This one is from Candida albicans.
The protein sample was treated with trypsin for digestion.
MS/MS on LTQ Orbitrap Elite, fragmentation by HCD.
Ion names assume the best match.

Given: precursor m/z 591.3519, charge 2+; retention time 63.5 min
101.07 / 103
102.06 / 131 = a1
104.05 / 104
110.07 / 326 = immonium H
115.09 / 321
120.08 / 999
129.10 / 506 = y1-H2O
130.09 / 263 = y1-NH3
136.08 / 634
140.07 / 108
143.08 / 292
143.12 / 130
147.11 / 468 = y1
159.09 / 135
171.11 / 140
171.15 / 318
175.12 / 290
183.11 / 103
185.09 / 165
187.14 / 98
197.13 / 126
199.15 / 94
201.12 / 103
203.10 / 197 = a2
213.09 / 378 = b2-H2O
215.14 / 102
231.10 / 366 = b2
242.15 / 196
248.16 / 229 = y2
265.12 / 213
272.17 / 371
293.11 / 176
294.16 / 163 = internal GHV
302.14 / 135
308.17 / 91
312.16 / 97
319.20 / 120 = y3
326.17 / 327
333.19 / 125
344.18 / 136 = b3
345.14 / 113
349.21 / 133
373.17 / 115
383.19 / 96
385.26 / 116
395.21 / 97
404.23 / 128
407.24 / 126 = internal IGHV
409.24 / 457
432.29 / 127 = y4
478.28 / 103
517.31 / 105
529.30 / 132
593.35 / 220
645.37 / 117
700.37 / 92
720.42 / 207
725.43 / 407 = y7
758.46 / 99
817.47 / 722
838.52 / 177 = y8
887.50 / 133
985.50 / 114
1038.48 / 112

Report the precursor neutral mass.
1180.689 Da, obtained as 2 × (m/z − 1.00728).

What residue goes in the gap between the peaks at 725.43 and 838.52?
Difference 113.09, in line with leucine or isoleucine (L/I) (residue mass 113.08).

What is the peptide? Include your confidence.
  ETLIGHVIATK [very likely]
Another precursor seems to contribute: AASDVAVTELPPTHPIR [z=3] - b2 143.08, y1 175.12, b4 345.14, y3 385.26, y6 720.42, y7 817.47